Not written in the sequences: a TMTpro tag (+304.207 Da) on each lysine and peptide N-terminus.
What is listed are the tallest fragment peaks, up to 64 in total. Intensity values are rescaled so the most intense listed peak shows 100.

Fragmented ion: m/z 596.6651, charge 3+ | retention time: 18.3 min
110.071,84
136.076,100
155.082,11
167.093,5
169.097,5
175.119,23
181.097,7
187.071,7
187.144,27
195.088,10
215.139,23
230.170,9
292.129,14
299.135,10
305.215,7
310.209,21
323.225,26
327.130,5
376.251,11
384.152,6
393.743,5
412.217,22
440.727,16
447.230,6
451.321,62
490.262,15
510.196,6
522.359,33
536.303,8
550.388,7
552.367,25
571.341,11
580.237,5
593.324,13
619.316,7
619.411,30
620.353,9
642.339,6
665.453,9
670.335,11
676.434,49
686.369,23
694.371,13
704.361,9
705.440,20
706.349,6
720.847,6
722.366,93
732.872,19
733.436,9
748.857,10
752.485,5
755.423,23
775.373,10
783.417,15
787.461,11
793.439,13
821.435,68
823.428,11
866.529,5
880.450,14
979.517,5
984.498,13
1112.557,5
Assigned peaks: y1+ = 451.321, y2+ = 522.359, y3+ = 619.411, y3++ = 310.209, y4+ = 676.434, b3+ = 536.303, b4+ = 593.324, b5+ = 722.366, b6+ = 821.435, b7+ = 984.498, b8+ = 1112.557, y5-NH3+ = 787.461, b5-H2O+ = 704.361, a5+ = 694.371, a6+ = 793.439, internal GP = 155.082, internal PA = 169.097, internal GE = 187.071, internal YQ = 292.129, immonium Y = 136.076, tag ion = 305.215
Best candidate: SGSGEVYQGPAK [99%]
Mods: only the fixed ones
Chemical formula: C66[13C]14H128N16[15N]4O25
Mass error: +1.3 ppm
Cleavages seen: 9 of 11
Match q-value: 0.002
Source protein: Peroxisomal multifunctional enzyme type 2 (Hsd17b4, P51660)
Precursor neutral mass: 1786.973 Da

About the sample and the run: Species of origin: Mus musculus. Recorded for this sample: extract: streptavidin-enriched biotinylated proteins; fraction: fraction 4. Digestion of the proteins employed trypsin. MS2 fragmentation method: HCD.